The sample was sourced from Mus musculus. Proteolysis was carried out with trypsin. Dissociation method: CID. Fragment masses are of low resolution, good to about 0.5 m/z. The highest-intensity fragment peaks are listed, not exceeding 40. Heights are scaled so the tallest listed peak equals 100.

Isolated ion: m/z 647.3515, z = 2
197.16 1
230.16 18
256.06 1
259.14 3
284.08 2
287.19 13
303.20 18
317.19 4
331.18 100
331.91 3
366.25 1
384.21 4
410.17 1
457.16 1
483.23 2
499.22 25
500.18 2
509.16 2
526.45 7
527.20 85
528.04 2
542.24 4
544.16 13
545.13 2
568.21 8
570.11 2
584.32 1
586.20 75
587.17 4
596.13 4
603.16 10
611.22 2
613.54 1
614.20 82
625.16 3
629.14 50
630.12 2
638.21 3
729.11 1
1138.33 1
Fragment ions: b1 287.19; b4-NH3 499.22; b4-NH3 isotope 500.18; parent-H2O++ 638.21
Putative peptide: [TMT6plex]-GSAAAAATTSTR
ID confidence: highly likely
Mods: a TMT 6/10/11-plex tag on the N-terminus
Share of listed intensity explained: 8%
Bond coverage: 1 of 11
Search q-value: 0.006
Protein: NEDD4 family-interacting protein 2 (Ndfip2, Q91ZP6)
Location: 37-48
Taxon: Mus musculus
Order not shown by the fragments: S2-R12